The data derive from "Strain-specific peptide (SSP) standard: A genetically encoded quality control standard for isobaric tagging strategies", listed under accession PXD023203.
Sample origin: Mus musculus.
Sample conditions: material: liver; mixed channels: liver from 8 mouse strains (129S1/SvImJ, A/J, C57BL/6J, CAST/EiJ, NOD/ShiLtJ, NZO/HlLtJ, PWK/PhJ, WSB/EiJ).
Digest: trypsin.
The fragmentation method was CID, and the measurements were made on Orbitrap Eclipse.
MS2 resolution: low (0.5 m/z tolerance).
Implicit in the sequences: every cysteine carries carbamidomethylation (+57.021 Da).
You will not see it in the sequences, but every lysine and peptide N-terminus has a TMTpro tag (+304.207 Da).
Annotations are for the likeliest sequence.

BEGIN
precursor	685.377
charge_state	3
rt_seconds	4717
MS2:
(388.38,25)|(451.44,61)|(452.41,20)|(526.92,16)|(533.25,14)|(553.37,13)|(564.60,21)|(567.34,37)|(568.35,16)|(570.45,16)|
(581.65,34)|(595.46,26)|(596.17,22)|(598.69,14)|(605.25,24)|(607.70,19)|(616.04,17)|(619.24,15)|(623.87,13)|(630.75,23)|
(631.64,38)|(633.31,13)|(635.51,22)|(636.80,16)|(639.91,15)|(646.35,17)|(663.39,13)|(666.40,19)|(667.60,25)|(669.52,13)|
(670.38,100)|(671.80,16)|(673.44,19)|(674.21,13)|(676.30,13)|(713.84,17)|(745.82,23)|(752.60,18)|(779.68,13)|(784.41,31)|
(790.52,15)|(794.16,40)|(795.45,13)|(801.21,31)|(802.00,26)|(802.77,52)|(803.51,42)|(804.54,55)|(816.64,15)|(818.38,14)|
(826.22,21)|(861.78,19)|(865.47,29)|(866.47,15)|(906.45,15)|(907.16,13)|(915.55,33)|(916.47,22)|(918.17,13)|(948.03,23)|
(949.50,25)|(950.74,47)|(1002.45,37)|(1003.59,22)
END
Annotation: 526.92 = b(7)++, 570.45 = y(9)++, 595.46 = b(8)++, 630.75 = b(9)++, 784.41 = b(5), 794.16 = y(6), 826.22 = y(14)++, 865.47 = y(7), 866.47 = y(7) M+1, 915.55 = b(6), 916.47 = b(6) M+1, 1002.45 = y(8), 1003.59 = y(8) M+1
Top hit: VPLVAMHHAYVVT(+27.99)ER (confidence 0.80); else something else (confidence 0.20)
Precursor neutral mass: 2053.109 Da